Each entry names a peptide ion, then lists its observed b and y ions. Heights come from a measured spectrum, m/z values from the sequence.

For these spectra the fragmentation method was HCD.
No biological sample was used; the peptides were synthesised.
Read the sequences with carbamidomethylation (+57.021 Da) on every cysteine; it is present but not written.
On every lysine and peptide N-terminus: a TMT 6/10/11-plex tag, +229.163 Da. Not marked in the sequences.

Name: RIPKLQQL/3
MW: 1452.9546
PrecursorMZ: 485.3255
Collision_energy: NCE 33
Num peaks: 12
132.102 46 y1
193.639 49 b1^2+
250.181 20 b2^2+
260.160 34 y2
386.271 32 b1
388.219 12 y3
477.337 37 b4^2+
478.311 10 y6^2+
533.879 61 b5^2+
597.908 100 b6^2+
661.937 37 b7^2+
955.614 17 y6

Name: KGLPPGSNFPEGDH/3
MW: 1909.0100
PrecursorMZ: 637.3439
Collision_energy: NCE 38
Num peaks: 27
156.077 100 y1
271.104 15 y2
294.218 6 b1^2+
322.728 30 b2^2+
328.125 23 y3
379.270 63 b3^2+
427.797 10 b4^2+
457.168 5 y4
504.834 13 b6^2+
528.723 3 y10^2+
548.350 19 b7^2+
554.221 32 y5
577.249 5 y11^2+
587.428 15 b1
605.371 62 b8^2+
644.450 25 b2
678.906 12 b9^2+
701.289 3 y6
757.534 36 b3
877.978 2 b13^2+
902.364 2 y8
959.385 3 y9
1008.661 1 b6
1056.438 4 y10
1095.693 1 b7
1153.491 3 y11
1209.736 3 b8

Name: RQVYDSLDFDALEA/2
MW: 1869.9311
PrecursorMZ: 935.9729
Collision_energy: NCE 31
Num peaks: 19
219.098 3 y2
332.182 2 y3
386.271 3 b1
514.330 1 b2
546.306 4 b7^2+
603.819 55 b8^2+
613.398 2 b3
677.354 6 b9^2+
734.867 100 b10^2+
770.386 46 b11^2+
776.462 2 b4
826.928 14 b12^2+
978.521 1 b6
1091.605 2 b7
1206.632 7 b8
1353.700 1 b9
1468.727 5 b10
1539.764 3 b11
1652.848 1 b12

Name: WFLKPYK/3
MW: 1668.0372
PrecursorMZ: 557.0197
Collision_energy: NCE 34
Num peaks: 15
318.700 2 y3^2+
376.276 15 y1
416.250 23 b1
497.328 23 y4^2+
517.334 100 b4^2+
539.339 6 y2
553.871 25 y5^2+
563.318 15 b2
565.860 1 b5^2+
627.405 49 y6^2+
636.392 75 y3
647.392 6 b6^2+
676.402 9 b3
993.650 2 y4
1033.660 2 b4